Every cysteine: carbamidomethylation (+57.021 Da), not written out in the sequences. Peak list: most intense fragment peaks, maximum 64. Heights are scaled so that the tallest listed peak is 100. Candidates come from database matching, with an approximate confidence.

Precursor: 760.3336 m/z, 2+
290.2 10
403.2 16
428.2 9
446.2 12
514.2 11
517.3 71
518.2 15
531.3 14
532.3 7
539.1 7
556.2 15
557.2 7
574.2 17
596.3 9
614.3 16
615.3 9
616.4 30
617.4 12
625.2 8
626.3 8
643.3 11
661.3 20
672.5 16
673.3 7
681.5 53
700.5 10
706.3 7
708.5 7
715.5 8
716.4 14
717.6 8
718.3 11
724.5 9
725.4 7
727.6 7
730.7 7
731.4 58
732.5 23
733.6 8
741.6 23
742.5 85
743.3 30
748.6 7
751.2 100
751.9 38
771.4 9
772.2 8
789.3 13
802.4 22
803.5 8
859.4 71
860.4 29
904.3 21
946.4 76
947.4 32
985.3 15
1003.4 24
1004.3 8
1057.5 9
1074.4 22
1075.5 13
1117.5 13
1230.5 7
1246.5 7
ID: SADGDQSGADVNLDR
Confidence in the match: near certain
Could also be: none found
Mods: none | Chemical formula: C58H94N20O28 | Calculated mass: 1518.6546 Da | Precursor mass error: -1.3 ppm | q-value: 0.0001 | Observed mass: 1518.653 Da
Assigned peaks: 290.2 y2; 403.2 y3; 517.3 y4; 616.4 y5; 731.4 y6; 802.4 y7; 859.4 y8; 946.4 y9; 1074.4 y10; 1246.5 y12; 681.5 y13(2+); 446.2 b5; 574.2 b6; 661.3 b7; 718.3 b8; 789.3 b9; 904.3 b10; 1003.4 b11; 1117.5 b12; 1230.5 b13; 1057.5 y10-NH3; 428.2 b5-H2O; 556.2 b6-H2O; 643.3 b7-H2O; 771.4 b9-H2O; 985.3 b11-H2O; 751.2 precursor-H2O(2+); 518.2 y4 M+1; 617.4 y5 M+1; 732.5 y6 M+1; 803.5 y7 M+1; 860.4 y8 M+1; 947.4 y9 M+1; 1004.3 b11 M+1; 1075.5 y10 M+1

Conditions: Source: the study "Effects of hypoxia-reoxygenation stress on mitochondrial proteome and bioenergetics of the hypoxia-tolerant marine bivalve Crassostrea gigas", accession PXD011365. The analysed material came from Magallana gigas. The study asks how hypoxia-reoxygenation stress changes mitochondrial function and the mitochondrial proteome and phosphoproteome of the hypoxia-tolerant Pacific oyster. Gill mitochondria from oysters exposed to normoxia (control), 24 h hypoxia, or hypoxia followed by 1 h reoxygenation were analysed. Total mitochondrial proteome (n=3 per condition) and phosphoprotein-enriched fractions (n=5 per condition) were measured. Experimental condition: material: gill mitochondria; extract: phosphoprotein-enriched mitochondrial proteins. The protease here was trypsin. Fragment m/z values are accurate only to about 0.5.